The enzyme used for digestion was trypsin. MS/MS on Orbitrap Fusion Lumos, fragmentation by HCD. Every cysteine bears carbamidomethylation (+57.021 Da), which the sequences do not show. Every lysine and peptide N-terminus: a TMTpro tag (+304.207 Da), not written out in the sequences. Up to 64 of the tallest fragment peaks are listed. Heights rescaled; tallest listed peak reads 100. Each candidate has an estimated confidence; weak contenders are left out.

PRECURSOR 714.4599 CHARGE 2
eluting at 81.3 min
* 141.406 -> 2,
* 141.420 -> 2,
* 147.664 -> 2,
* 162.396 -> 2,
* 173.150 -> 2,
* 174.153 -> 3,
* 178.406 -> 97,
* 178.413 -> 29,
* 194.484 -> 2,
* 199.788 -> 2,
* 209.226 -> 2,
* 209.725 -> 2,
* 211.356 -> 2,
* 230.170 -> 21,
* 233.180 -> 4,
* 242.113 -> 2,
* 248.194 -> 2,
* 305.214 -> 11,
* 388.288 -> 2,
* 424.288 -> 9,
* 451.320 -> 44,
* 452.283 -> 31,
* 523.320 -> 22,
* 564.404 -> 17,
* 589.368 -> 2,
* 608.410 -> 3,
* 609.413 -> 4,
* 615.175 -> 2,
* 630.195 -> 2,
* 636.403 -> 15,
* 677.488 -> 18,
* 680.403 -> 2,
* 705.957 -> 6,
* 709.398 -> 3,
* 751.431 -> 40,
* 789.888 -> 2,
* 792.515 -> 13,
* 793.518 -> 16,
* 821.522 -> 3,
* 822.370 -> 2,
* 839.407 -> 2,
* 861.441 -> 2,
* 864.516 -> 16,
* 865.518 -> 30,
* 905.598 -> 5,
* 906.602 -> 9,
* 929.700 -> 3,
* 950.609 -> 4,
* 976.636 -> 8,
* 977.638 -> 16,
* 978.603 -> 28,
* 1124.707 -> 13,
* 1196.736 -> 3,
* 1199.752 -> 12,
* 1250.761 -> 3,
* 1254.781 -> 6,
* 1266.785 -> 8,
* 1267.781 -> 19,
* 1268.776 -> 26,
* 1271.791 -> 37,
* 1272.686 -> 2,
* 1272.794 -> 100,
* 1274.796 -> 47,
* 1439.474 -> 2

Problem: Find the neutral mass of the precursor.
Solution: 1426.905 Da, which is the difference m/z − 1.00728 multiplied by 2.

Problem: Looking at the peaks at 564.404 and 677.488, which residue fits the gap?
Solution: The residue mass of leucine or isoleucine (L/I) is 113.084, which matches the gap of 113.084.

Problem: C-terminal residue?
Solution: K, lysine.

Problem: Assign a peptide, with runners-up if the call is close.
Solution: FAIDIIK - confident

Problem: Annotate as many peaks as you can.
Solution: y1 = 451.320; y2 = 564.404; y3 = 677.488; y4 = 792.515; y5 = 905.598; y6 = 976.636; b1 = 452.283; b2 = 523.320; b3 = 636.403; b4 = 751.431; b5 = 864.516; a1 = 424.288; a3 = 608.410; cleaved tag = 305.214

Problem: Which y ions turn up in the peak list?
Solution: y1, y2, y3, y4, y5 and y6.